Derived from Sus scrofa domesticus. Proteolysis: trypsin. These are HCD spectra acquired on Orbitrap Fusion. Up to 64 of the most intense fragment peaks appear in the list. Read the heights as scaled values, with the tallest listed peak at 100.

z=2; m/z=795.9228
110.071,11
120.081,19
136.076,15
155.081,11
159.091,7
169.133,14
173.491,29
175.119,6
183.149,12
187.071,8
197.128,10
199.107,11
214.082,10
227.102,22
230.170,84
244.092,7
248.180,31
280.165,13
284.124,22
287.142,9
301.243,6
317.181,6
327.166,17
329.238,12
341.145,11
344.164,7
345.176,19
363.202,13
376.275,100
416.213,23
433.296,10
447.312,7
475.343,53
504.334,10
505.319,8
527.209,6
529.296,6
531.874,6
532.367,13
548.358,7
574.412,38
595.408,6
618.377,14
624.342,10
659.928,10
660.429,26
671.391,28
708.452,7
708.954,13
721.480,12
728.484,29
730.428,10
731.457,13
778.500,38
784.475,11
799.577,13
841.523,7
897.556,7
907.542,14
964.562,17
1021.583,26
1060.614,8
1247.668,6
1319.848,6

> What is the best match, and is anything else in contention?
[+42.0106]-MLGPEGGEGFVVK[+229.1629] [very strong, 99%]

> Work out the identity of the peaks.
376.275 [y1]; 230.170 [tag ion]; 475.343 [y2]; 574.412 [y3]; 778.500 [y5]; 1021.583 [y8]; 284.124 [int(GPE)]; 120.081 [F immonium]; 964.562 [y7]; 907.542 [y6]; 721.480 [y4]; 341.145 [int(GPEG)]; 624.342 [y10++]; 287.142 [b2]; 344.164 [b3]; 244.092 [int(EGG)]; 527.209 [int(PEGGEG)]

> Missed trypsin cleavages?
No.